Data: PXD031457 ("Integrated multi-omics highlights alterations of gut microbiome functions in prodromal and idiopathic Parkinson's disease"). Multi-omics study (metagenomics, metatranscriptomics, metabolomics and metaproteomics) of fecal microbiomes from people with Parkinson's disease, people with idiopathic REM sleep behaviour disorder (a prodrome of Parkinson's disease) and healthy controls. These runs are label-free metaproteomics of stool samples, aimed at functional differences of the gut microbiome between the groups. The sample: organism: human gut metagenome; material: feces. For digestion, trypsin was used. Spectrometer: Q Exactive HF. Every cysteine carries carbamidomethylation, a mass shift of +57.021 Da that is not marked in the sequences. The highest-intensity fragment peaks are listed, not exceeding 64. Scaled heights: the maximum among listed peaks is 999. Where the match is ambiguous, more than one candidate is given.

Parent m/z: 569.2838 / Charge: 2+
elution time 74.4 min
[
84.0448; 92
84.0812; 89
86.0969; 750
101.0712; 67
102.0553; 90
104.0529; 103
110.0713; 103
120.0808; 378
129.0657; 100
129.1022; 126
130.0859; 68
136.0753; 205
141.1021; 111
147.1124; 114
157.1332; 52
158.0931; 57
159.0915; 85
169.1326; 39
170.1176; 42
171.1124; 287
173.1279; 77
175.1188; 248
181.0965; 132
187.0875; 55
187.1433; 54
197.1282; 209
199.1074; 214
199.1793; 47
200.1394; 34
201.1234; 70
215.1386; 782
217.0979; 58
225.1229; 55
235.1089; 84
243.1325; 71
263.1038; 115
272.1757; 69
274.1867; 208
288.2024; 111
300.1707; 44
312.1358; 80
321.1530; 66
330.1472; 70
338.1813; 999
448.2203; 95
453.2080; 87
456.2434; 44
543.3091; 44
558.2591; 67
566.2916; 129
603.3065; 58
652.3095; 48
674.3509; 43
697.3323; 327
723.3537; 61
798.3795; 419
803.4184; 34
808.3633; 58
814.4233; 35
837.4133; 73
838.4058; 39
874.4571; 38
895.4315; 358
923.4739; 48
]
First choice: ELPTMLDYR (unlikely) or EIPTMLDYR (unlikely) or ELPTMIDYR (unlikely)
I/L variants: identical fragment masses.
Peaks accounted for under the best match: {"immonium E-H2O": 84.04, "immonium L/I": 86.10, "a1": 102.06, "immonium M": 104.05, "immonium Y": 136.08, "y1-NH3": 158.09, "internal-PT-CO": 171.11, "y1": 175.12, "internal-PT-H2O": 181.10, "internal-PT": 199.11, "a2": 215.14, "b2-H2O": 225.12, "b2": 243.13, "internal-PTM-H2O": 312.14, "y2-NH3": 321.15, "internal-PTM": 330.15, "y2": 338.18, "y7(2+)": 448.22, "y3": 453.21, "internal-PTMLD": 558.26, "y4": 566.29, "y5": 697.33, "y6": 798.38, "y7": 895.43}